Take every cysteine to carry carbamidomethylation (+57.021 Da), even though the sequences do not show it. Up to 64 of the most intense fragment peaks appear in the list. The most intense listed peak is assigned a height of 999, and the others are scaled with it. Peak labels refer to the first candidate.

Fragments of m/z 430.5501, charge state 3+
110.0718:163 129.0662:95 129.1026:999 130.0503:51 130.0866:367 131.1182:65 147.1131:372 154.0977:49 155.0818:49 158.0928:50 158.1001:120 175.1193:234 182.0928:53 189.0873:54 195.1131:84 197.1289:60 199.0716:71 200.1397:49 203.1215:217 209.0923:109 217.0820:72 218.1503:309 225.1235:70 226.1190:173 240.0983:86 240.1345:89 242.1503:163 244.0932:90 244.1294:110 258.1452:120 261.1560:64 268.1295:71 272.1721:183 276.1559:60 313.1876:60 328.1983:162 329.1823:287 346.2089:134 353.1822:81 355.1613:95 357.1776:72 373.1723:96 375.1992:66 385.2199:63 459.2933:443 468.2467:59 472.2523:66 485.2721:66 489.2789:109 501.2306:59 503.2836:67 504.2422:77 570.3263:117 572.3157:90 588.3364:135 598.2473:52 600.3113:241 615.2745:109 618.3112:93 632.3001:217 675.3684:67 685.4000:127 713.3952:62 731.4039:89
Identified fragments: 147.1131 (y_1 +K); 218.1503 (y_2 +A); 346.2089 (y_3 +Q); 459.2933 (y_4 +L); 588.3364 (y_5 +E); 675.3684 (y_6 +S); 244.1294 (b_2 +DK); 373.1723 (b_3 +E); 501.2306 (b_4 +Q); 615.2745 (b_5 +N); 129.1026 (y_1-H2O); 130.0866 (y_1-NH3); 200.1397 (y_2-H2O); 328.1983 (y_3-H2O); 329.1823 (y_3-NH3); 570.3263 (y_5-H2O); 226.1190 (b_2-H2O); 355.1613 (b_3-H2O); 598.2473 (b_5-NH3); 313.1876 (internal LQA)
Peptide: DKEQNSELQAK [very strong, 99%]
Calculated monoisotopic mass: 1288.6259 Da
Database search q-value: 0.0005
Protein: Periplakin (Ppl, Q9R269)
Species: Mus musculus
Probable co-eluting peptide: RVESQLK/2 at m/z 430.25, with 385.2199 (b_3); 472.2523 (b_4); 600.3113 (b_5); 713.3952 (b_6)

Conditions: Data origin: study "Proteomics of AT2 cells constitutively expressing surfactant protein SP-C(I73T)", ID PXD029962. Biological source: Mus musculus. Conditions of this sample: strain: C57BL/6J; material: isolated lung alveolar type 2 cells; genotype: wild type (WT/CreERT). Proteolysis: trypsin. The instrument in this experiment was Q Exactive HF; ions were fragmented by HCD.